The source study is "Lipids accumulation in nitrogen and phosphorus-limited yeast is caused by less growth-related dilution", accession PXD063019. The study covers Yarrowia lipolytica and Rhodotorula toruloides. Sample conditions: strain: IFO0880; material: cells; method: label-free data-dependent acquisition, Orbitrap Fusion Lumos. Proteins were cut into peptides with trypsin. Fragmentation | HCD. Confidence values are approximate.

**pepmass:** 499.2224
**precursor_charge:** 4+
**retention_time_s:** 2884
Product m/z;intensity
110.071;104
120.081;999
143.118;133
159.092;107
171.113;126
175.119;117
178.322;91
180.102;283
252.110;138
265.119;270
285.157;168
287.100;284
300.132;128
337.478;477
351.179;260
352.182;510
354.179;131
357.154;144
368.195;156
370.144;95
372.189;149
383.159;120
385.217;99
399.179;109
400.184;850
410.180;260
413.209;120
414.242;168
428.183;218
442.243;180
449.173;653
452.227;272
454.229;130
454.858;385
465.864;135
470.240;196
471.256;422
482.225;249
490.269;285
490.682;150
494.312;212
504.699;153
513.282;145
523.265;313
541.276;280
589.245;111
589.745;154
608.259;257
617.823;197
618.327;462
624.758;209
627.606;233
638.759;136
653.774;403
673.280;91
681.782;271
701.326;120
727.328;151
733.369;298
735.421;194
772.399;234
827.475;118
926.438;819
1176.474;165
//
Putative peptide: none found